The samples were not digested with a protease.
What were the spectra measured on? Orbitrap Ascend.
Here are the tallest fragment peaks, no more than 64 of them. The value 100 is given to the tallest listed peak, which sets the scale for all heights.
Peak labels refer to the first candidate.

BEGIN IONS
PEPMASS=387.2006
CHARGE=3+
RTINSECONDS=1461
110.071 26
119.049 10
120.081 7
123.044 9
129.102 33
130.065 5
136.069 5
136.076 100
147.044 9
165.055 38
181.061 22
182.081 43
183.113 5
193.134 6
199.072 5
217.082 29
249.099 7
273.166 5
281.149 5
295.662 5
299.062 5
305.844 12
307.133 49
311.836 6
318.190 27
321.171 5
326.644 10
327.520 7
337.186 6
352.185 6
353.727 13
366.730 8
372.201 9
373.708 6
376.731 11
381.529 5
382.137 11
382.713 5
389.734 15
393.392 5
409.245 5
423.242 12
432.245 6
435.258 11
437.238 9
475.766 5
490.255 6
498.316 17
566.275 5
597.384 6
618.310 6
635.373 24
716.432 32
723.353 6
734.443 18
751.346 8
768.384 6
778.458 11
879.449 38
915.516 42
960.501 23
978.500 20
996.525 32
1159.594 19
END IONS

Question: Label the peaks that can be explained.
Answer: 182.081 -> y1+ +Y, 281.149 -> y2+ +V, 409.245 -> y3+ +K, 778.458 -> y6+ +NRV, 389.734 -> y6++, 915.516 -> y7+ +H, 305.844 -> y7+++, 382.137 -> b3+ +DEH, 326.644 -> b5++ +NR, 751.346 -> b6+ +V, 879.449 -> b7+ +K, 978.500 -> b8+ +V, 960.501 -> b8-H2O+, 217.082 -> a2+, 723.353 -> a6+, 381.529 -> p-NH3+++, 1159.594 -> p+, 498.316 -> int. NRVK, 110.071 -> imm. H, 136.076 -> imm. Y

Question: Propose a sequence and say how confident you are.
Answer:
#1 DEHNRVKVY, 99%